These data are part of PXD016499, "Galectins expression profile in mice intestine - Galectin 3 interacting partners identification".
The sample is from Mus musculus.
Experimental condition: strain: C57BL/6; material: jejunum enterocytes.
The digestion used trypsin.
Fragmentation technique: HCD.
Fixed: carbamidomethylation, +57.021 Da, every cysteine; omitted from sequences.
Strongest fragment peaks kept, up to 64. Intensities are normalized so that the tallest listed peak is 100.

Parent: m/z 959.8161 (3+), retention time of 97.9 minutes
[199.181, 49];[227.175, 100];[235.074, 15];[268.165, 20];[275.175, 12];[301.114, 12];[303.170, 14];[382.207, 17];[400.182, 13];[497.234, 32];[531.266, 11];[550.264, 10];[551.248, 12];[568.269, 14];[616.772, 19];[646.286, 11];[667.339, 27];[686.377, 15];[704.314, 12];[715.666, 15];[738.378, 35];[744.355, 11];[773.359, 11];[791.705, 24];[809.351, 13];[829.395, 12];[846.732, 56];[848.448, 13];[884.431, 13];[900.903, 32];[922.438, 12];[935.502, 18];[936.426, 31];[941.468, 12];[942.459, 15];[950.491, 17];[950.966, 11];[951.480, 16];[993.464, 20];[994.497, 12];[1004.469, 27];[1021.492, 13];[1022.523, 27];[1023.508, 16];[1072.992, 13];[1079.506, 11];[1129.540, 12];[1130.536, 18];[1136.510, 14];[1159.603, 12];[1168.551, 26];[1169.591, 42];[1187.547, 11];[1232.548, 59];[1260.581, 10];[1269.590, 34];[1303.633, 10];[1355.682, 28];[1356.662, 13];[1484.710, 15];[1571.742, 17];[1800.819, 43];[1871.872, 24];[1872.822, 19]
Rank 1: ILIPGINDAVAPVTDEEHALYDHIDF [fairly confident]
Molecular formula: C131H197N31O42 | Theoretical neutral mass: 2876.4232 Da | Explained intensity: 45% | Bond coverage: 12 of 25 | Source protein: Cytosolic non-specific dipeptidase (Cndp2, Q9D1A2) | Measured neutral mass: 2876.426 Da | Order taken from the database: P4-D8, A9-V10, P12-E17, H23-D25
Fragment assignments:
199.18	a2
227.18	b2
268.17	internal-IPG
301.11	internal-NDA
382.21	internal-PGIN
400.18	internal-GIND
497.23	y8++
531.27	y4
646.29	y5
809.35	y6
846.73	y23+++
884.43	y24+++
900.90	y15++
922.44	y7
936.43	y16++
993.46	y8
1021.49	y18++
1130.54	y9
1260.58	y23-H2O++
1269.59	y23++
1356.66	b25++
1800.82	y15
1871.87	y16